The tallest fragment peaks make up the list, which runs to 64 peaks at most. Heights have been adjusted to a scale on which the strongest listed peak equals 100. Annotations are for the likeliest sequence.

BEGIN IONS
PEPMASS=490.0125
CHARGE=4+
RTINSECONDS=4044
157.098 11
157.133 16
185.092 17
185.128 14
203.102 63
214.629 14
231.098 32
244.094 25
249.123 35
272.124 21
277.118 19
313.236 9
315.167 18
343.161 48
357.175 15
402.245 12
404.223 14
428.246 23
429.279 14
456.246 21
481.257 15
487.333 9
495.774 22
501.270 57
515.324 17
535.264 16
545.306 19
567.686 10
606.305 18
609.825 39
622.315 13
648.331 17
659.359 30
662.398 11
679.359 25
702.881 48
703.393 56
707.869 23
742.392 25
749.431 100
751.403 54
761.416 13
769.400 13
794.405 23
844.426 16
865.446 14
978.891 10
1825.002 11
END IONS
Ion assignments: y4 = 429.279 | y8(2+) = 495.774 | y9(2+) = 545.306 | y10(2+) = 609.825 | y11(2+) = 659.359 | y12(2+) = 702.881 | y13(2+) = 751.403 | y13(3+) = 501.270 | b2 = 157.098 | b3 = 272.124 | b4 = 343.161 | b5 = 456.246 | y13-18(2+) = 742.392 | b7-18 = 622.315 | a4 = 315.167 | internal GDA = 244.094 | internal GDAI = 357.175
Proposed sequence: VGDAIPSVEVFEREPGKK (99%)
Theoretical neutral mass: 1956.0316 Da; Precursor mass error: -5.5 ppm; Share of listed intensity explained: 41%; Bonds covered: 10 of 17; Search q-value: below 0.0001; From protein: Peroxiredoxin-5 (Prdx5, G3I887); Position in protein: 57-74; Precursor neutral mass: 1956.021 Da

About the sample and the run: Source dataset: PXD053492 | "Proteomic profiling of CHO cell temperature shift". Sample species: Cricetulus griseus. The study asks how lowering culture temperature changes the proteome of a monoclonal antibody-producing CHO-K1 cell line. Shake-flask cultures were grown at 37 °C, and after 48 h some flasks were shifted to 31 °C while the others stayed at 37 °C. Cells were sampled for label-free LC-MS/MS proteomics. Sample conditions: strain: CHO-K1 (monoclonal antibody producing); material: cells; medium: SFM-II; treatment: temperature shift to 31 °C. Digestion of the proteins employed trypsin. Mass spectrometer Orbitrap Eclipse, fragmentation HCD.